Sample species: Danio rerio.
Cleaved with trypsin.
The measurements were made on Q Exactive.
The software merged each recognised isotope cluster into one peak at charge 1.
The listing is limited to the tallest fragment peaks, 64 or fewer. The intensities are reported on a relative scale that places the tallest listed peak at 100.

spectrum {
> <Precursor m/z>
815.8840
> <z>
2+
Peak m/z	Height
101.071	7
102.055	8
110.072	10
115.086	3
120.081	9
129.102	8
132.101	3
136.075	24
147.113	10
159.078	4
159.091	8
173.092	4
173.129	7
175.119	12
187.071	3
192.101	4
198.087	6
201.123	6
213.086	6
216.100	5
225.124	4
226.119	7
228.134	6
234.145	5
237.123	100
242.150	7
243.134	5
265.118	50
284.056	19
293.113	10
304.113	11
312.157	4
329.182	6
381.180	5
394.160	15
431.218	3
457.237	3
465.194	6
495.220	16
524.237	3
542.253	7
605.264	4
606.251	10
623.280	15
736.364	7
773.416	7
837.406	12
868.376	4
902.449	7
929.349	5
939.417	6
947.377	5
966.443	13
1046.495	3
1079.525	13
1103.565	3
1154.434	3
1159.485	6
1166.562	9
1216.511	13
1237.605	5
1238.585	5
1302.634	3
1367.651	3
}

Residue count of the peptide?
The peptide is 14 residues long.

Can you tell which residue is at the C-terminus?
Residue: lysine (K).

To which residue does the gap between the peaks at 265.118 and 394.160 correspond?
Gap of 129.042 observed, consistent with residue mass 129.043 for glutamate (E).

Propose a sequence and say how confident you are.
TYEASLETIQNM(ox)SK (confidence 99%)

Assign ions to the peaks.
  101.07 Q immonium
  102.06 E immonium
  129.10 y1-H2O
  136.08 Y immonium
  147.11 y1
  159.08 internal-AS
  173.13 internal-SL-CO
  201.12 internal-SL
  225.12 internal-LE-H2O
  234.15 y2
  237.12 a2
  242.15 internal-IQ
  243.13 internal-LE
  265.12 b2
  293.11 internal-YE
  381.18 y3
  394.16 b3
  457.24 internal-TIQN
  465.19 b4
  495.22 y4
  605.26 y5-H2O
  606.25 y5-NH3
  623.28 y5
  736.36 y6
  773.42 y7-CH4SO
  837.41 y7
  902.45 y8-CH4SO
  966.44 y8
  1079.53 y9
  1166.56 y10
  1237.61 y11

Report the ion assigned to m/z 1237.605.
The peak at m/z 1237.605 is the ion y11, which here means the last 11 residues (ASLETIQNMSK), charge 1+.

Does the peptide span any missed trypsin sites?
Missed sites: 0.